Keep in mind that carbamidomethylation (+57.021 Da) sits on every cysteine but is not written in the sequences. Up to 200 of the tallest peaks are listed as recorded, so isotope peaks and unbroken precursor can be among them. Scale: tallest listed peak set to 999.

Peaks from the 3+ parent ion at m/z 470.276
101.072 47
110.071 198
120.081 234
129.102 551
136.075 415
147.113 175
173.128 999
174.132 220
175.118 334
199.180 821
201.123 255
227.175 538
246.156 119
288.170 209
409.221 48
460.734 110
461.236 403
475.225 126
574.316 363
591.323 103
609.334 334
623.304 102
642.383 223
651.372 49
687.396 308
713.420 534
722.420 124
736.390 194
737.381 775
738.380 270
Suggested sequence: LSHASLIIIDAQK (99%)
Calculated monoisotopic mass: 1407.8086 Da; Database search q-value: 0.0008; Protein: Hydrolase, isochorismatase family (PP_1826, Q88LV1); Protein positions: 20-32; Residues whose order the peaks leave open: L1-S2, H3-A4, S5-L6, D10-Q12
Peak labels:
  101.072 immonium Q
  110.071 immonium H
  129.102 y1-H2O
  147.113 y1
  173.128 a2
  174.132 a2 isotope
  201.123 b2
  409.221 b4
  461.236 y4
  574.316 y5
  591.323 b6-H2O
  609.334 b6
  687.396 y6
  722.420 b7

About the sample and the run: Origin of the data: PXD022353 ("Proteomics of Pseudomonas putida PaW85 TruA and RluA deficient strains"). The biological material was derived from Pseudomonas putida KT2440. The sample: strain: PaW85 (KT2440 isogenic); material: whole cells; genotype: wild type; medium: M9 glucose + casamino acids; time: mid-log phase. The peptides result from digestion with trypsin. Acquisition instrument: LTQ Orbitrap XL.